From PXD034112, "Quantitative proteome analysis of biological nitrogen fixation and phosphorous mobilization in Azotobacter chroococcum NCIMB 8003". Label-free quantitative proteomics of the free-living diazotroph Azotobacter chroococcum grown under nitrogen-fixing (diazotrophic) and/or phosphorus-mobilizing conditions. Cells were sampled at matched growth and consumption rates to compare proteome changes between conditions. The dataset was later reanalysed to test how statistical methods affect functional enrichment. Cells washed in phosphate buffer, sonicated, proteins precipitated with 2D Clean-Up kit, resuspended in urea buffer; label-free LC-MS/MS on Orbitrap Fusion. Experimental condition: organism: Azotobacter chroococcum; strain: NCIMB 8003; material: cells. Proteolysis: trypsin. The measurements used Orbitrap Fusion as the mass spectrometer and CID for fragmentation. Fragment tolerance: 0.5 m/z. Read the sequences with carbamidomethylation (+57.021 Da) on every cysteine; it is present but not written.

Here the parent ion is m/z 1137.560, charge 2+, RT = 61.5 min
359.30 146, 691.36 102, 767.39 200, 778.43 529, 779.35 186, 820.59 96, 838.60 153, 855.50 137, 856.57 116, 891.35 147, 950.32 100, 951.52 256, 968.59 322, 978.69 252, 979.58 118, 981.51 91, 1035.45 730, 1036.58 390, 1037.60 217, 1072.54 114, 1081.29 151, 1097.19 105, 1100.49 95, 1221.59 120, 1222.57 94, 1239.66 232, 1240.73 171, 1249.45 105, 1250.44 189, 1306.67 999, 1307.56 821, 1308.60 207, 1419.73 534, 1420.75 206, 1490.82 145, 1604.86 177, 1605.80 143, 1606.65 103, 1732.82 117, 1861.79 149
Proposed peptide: NAGAVEGANAIGDVGSLSCGDALR [confident]
Modifications: only the fixed ones
Backbone bonds with an ion: 13 of 23
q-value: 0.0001
Labelled peaks: 359.30 (y3), 691.36 (y6), 767.39 (b9-NH3), 778.43 (y7), 779.35 (y7 iso1), 838.60 (y17²⁺), 855.50 (b10), 891.35 (y8), 951.52 (b11-NH3), 968.59 (b11), 978.69 (y9), 979.58 (y9 iso1), 1035.45 (y10), 1036.58 (y10 iso1), 1221.59 (b14-H2O), 1222.57 (b14-H2O iso1), 1239.66 (b14), 1240.73 (b14 iso1), 1306.67 (y13), 1307.56 (y13 iso1), 1419.73 (y14), 1420.75 (y14 iso1), 1490.82 (y15), 1604.86 (y16), 1605.80 (y16 iso1), 1732.82 (y18), 1861.79 (y19)